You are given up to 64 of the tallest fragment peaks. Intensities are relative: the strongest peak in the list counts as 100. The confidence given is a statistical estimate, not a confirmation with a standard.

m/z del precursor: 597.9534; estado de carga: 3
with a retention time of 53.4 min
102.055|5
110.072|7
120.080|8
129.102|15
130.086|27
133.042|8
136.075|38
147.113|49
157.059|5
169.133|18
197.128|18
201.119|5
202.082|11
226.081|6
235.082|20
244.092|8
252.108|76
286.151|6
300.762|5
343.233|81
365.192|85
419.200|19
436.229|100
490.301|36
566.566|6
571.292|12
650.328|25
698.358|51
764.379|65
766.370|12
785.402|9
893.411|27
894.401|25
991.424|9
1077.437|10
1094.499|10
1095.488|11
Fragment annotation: 147.113 is y1, 343.233 is y3, 490.301 is y4, 650.328 is y5, 764.379 is y6, 893.411 is y7, 1094.499 is y9, 252.108 is b2, 365.192 is b3, 436.229 is b4, 698.358 is b6, 785.402 is b7, 129.102 is y1-H2O, 130.086 is y1-NH3, 235.082 is b2-NH3, 419.200 is b4-NH3, 169.133 is PV-CO internal, 197.128 is PV internal, 202.082 is SN internal, 226.081 is NE-H2O internal, 244.092 is NE internal, 102.055 is imm(E), 110.072 is imm(H), 120.080 is imm(F), 133.042 is imm(C(cam)), 136.075 is imm(Y)
Putative peptide: NHIAYVSNENC(+57.02)FPVK - 99%
Mods: carbamidomethylation on C11; Formula: C79H118N22O24S; Matched intensity: 88%; Cleavages seen: 11 of 14; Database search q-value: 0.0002; Neutral mass: 1790.838 Da; Order not shown by the fragments: N1-H2, Y5-V6, P13-V14

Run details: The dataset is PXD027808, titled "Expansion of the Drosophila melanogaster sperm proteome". The biological source of the sample is Drosophila melanogaster. Experimental condition: strain: w1118; material: sperm from seminal vesicles; time: 7 days old; medium: cornmeal medium. Protease used: trypsin. For these measurements the instrument was Q Exactive.